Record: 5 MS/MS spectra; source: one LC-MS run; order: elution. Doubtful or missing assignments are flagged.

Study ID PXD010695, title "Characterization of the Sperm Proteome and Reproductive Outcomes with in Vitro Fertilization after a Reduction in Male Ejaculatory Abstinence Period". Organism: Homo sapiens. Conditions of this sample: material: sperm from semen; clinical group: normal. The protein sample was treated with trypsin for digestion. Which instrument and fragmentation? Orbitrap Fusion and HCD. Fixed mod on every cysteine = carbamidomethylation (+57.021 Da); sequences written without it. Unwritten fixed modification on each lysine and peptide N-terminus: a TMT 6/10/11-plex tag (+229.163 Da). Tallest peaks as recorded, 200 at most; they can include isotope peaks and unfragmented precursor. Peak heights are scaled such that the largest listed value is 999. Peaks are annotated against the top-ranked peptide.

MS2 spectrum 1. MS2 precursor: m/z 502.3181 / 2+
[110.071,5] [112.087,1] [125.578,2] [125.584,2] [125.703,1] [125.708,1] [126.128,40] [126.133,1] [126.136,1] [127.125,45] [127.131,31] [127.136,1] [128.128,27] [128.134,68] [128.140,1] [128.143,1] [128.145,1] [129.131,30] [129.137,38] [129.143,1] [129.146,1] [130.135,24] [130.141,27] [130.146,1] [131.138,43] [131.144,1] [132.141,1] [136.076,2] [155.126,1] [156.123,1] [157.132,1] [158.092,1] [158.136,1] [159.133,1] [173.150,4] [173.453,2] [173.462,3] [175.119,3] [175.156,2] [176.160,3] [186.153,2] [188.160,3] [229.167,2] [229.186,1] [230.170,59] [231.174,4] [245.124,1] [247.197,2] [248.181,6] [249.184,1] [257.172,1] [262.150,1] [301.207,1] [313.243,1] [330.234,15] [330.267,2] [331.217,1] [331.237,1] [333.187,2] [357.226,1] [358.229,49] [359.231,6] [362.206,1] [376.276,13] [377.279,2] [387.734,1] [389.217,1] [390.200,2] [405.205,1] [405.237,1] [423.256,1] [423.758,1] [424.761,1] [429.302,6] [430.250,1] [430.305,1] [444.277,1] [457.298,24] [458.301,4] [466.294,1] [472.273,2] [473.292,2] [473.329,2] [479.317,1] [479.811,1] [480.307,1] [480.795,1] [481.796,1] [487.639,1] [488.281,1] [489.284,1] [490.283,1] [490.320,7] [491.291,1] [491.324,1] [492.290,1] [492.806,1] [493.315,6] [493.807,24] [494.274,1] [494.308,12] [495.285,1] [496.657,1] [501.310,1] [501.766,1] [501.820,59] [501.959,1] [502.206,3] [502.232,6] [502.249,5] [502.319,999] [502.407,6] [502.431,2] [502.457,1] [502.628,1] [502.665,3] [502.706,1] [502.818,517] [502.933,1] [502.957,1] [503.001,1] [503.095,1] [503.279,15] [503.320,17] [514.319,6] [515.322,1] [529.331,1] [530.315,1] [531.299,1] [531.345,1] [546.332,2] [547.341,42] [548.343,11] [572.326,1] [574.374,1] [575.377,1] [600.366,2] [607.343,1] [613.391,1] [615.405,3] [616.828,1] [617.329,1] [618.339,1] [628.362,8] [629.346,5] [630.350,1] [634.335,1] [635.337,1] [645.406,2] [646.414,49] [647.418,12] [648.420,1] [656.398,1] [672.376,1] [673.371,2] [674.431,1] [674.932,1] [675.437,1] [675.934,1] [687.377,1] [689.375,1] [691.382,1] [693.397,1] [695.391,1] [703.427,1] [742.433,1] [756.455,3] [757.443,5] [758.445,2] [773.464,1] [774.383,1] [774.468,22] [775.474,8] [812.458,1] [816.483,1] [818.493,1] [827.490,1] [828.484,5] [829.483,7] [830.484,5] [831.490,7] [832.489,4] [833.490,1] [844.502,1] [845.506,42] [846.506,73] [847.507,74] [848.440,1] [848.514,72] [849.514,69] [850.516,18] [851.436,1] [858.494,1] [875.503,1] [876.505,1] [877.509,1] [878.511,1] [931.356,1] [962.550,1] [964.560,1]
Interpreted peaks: no assignments
Plausible peptides: not identified

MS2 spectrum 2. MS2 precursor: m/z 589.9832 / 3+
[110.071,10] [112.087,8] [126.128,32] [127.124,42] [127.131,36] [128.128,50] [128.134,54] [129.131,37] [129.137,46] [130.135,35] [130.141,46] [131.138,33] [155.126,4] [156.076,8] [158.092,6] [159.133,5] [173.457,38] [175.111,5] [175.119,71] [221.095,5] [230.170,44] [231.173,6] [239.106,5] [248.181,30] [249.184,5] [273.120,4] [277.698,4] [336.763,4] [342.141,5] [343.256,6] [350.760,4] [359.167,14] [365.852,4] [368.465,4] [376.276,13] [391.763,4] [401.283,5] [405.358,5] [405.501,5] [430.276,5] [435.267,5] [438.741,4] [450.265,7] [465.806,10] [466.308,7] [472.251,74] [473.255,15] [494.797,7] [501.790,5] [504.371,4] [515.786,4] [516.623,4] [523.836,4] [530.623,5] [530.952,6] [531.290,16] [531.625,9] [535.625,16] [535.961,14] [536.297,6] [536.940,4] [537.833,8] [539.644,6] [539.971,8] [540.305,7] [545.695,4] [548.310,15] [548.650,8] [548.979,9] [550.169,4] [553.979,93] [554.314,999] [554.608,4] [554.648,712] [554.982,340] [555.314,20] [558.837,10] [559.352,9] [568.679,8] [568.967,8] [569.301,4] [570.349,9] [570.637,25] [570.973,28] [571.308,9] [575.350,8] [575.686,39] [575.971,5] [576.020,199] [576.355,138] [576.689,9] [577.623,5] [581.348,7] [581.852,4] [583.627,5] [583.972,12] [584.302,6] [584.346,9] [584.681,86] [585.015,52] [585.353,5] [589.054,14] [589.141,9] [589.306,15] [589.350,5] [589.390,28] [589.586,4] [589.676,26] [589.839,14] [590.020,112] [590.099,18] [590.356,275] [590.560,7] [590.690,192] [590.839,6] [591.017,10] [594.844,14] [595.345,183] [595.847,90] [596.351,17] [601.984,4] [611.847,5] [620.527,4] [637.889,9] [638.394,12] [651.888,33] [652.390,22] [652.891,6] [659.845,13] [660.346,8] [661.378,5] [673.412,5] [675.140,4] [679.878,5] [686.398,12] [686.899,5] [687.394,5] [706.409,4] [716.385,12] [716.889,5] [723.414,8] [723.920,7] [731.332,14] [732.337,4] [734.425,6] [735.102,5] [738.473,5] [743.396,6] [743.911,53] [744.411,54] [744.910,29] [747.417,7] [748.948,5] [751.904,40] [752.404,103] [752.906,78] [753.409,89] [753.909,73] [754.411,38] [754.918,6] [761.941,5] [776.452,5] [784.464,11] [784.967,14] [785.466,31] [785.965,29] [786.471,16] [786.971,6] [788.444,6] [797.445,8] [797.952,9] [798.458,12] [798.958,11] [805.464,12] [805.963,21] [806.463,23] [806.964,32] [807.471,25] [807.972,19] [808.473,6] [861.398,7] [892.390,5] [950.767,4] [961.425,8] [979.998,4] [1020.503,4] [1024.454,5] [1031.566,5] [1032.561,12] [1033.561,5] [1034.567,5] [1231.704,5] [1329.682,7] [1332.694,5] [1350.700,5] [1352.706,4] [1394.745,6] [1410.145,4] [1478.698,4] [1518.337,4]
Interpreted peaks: no assignments
Plausible peptides: no peptide assigned

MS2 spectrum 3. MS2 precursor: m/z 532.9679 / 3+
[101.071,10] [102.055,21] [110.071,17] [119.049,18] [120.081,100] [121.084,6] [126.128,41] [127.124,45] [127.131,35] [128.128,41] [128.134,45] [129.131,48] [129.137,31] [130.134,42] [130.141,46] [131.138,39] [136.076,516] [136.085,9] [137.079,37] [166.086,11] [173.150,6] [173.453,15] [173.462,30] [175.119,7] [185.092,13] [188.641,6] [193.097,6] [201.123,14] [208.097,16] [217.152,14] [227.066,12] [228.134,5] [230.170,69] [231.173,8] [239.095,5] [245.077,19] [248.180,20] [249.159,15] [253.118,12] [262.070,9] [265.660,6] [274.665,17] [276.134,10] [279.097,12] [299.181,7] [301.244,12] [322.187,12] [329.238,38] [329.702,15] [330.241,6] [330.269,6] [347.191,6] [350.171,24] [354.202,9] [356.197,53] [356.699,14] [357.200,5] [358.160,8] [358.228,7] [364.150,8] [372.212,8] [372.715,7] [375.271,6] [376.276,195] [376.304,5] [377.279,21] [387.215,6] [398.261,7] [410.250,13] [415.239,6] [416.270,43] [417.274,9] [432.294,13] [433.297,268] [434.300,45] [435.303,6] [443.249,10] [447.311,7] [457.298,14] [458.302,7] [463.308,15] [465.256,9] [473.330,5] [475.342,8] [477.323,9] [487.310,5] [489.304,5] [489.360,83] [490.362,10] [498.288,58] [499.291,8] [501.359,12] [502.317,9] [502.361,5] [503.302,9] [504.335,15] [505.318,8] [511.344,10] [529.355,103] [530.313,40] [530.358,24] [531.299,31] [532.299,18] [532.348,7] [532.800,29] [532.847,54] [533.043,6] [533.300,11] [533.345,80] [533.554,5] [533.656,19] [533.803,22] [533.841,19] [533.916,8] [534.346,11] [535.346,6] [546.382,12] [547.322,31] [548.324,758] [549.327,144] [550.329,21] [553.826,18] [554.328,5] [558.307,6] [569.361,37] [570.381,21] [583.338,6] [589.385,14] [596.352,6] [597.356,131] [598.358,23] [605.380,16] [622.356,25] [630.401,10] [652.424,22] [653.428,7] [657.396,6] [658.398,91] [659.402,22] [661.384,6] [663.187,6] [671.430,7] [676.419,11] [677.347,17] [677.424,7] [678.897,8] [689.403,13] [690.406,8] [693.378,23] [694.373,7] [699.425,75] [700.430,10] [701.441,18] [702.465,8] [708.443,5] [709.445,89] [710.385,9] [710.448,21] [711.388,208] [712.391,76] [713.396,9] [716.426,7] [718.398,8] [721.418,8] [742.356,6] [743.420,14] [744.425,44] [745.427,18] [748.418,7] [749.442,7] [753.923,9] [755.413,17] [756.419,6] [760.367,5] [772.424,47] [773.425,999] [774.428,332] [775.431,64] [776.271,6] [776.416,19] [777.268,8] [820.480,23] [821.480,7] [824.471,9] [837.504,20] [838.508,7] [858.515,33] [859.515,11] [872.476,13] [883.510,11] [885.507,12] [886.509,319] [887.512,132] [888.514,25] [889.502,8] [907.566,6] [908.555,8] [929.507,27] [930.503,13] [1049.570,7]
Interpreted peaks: no assignments
Plausible peptides: unknown

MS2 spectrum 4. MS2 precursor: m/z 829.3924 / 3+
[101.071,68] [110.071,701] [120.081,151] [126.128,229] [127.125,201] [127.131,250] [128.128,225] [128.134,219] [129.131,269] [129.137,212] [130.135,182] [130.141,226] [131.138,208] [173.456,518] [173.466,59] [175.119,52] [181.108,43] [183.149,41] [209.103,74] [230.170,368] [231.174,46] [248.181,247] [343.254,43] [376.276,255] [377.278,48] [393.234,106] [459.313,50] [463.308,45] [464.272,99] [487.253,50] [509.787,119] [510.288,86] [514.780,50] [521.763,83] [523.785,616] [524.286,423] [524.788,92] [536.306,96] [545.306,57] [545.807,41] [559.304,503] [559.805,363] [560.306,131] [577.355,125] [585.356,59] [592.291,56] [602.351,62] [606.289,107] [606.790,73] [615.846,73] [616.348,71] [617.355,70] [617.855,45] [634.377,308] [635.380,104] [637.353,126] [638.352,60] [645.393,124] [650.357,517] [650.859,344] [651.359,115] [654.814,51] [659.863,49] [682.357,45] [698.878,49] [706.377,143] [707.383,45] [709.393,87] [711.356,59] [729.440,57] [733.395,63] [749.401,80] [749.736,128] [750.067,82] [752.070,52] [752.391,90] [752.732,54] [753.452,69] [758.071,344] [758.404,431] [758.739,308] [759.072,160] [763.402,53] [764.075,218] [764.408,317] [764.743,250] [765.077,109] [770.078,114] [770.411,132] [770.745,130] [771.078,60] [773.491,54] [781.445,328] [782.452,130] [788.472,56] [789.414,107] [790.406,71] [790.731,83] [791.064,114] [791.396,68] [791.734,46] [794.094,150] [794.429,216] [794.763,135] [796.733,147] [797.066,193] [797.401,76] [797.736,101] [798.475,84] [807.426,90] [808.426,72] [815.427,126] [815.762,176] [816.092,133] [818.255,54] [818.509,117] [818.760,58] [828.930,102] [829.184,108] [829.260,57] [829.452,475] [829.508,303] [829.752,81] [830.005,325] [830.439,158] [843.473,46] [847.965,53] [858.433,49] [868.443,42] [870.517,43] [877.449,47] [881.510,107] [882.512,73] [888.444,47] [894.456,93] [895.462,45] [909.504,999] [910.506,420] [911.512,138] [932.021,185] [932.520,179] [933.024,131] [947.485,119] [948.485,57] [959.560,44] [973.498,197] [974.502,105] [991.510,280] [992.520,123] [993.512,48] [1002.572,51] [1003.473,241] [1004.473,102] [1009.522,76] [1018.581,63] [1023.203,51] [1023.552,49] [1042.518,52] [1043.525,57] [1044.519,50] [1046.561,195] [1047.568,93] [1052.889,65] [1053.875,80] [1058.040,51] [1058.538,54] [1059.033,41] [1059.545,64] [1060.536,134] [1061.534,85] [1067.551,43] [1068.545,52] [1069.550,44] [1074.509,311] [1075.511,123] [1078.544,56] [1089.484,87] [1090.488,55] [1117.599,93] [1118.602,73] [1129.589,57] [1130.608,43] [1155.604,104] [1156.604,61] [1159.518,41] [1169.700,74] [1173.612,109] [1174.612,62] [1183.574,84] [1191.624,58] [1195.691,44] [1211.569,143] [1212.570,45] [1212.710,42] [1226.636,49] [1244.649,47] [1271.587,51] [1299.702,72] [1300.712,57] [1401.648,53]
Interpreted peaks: no assignments
Plausible peptides: no confident match

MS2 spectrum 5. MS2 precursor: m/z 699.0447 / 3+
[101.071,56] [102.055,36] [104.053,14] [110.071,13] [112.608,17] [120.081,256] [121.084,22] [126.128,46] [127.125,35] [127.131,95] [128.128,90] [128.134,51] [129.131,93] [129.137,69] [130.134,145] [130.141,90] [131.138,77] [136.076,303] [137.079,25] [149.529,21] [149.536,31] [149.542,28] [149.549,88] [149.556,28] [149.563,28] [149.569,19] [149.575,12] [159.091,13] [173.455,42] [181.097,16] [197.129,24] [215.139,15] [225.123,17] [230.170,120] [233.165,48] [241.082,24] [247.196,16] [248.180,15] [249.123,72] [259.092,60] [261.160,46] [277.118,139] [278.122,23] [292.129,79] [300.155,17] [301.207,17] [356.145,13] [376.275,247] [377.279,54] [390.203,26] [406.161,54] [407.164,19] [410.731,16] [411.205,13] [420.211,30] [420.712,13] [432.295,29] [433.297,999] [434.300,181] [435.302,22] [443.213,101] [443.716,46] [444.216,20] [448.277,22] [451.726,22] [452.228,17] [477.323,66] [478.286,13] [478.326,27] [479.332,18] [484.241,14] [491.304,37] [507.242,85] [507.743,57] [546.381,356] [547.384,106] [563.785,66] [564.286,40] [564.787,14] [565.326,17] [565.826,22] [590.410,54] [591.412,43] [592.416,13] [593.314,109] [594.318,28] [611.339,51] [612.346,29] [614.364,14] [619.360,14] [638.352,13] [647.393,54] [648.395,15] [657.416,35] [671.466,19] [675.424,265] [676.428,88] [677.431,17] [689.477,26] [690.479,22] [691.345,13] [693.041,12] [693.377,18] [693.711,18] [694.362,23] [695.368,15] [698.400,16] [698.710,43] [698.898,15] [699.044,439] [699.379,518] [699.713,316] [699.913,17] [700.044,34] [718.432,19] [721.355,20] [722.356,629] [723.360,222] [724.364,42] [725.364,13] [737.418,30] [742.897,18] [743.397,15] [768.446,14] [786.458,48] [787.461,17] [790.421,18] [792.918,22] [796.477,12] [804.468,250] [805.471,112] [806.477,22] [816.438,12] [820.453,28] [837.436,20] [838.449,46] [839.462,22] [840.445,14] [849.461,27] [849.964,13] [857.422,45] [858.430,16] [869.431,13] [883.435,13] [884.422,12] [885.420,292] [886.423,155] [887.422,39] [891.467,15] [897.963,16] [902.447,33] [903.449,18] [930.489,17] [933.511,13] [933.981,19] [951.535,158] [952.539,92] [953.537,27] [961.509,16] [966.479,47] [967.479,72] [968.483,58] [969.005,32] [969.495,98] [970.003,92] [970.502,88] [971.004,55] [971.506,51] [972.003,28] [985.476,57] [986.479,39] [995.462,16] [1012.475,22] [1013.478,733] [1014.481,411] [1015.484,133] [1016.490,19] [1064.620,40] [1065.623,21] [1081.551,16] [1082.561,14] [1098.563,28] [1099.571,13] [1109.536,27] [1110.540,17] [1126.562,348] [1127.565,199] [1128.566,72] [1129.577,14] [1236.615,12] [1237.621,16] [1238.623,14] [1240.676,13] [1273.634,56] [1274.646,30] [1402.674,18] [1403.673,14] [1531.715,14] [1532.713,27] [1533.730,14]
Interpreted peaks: no assignments
Plausible peptides: no confident match